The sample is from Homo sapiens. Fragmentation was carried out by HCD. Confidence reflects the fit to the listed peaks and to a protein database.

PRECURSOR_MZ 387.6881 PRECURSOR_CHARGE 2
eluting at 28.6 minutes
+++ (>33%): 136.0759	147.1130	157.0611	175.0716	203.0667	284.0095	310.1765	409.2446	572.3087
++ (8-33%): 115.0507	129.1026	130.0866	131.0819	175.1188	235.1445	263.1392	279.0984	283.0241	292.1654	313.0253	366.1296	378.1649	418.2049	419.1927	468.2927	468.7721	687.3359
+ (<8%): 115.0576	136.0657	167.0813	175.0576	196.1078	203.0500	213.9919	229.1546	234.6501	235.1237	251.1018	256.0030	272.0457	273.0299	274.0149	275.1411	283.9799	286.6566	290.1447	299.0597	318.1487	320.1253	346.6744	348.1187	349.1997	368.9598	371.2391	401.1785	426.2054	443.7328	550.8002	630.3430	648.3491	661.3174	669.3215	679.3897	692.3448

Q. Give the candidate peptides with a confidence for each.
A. SDYVYK
Assignment confidence: 0.98

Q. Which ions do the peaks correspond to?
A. [(129.1026, "y1-H2O"), (130.0866, "y1-NH3"), (136.0759, "imm. Y"), (147.1130, "y1"), (175.0716, "a2"), (203.0667, "b2"), (235.1445, "internal YV-CO"), (251.1018, "internal DY-CO"), (263.1392, "internal YV"), (279.0984, "internal DY"), (286.6566, "y4(2+)"), (292.1654, "y2-H2O"), (310.1765, "y2"), (348.1187, "b3-H2O"), (366.1296, "b3"), (378.1649, "internal DYV"), (409.2446, "y3"), (426.2054, "internal YVY"), (572.3087, "y4"), (669.3215, "y5-H2O"), (687.3359, "y5")]

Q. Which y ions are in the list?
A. y1, y2, y3, y4 and y5.

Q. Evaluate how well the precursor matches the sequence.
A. We calculate m/z 387.6871, so the error is +2.7 ppm.